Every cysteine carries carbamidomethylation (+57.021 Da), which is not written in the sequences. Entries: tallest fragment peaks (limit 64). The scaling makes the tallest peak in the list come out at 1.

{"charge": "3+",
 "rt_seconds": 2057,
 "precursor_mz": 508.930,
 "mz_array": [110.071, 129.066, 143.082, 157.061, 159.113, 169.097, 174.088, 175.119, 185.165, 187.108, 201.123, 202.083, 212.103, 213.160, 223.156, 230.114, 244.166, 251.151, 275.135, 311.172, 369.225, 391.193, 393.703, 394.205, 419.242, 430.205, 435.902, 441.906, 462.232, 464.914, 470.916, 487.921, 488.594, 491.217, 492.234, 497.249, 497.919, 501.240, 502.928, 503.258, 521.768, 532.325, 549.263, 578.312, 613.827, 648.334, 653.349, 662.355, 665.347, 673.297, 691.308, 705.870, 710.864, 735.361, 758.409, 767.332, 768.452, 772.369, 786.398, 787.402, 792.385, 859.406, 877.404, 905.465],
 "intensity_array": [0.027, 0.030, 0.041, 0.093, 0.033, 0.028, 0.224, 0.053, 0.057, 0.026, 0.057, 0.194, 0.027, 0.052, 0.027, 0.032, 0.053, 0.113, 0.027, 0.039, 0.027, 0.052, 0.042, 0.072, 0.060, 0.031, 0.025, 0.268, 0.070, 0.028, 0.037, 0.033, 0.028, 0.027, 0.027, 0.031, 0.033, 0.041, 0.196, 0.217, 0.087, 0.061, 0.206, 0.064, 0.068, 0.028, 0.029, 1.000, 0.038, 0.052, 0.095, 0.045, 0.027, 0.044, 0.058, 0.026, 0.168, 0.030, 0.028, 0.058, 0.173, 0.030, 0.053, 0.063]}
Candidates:
1. NSPALHIGSVSATDR - 0.99
Modifications: none | Formula: C63H105N21O23 | Theoretical neutral mass: 1523.7692 Da | Explained intensity: 69% | Backbone bonds with an ion: 13 of 14 | Order not fixed by the main ion series: T13-D14
Annotated peaks: 175.119 = y1, 391.193 = y3, 462.232 = y4, 549.263 = y5, 275.135 = y5^2, 648.334 = y6, 735.361 = y7, 792.385 = y8, 905.465 = y9, 521.768 = y10^2, 578.312 = y11^2, 613.827 = y12^2, 662.355 = y13^2, 441.906 = y13^3, 705.870 = y14^2, 470.916 = y14^3, 202.083 = b2, 653.349 = y13-H2O^2, 174.088 = a2, 502.928 = prec-H2O^3, 503.258 = prec-NH3^3, 159.113 = internal SV-CO, 169.097 = internal PA, 187.108 = internal SV, 223.156 = internal LH-CO, 251.151 = internal LH, 419.242 = internal PALH, 532.325 = internal PALHI, 110.071 = imm H

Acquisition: The sample was prepared from Homo sapiens. Tandem mass spectra were obtained by HCD.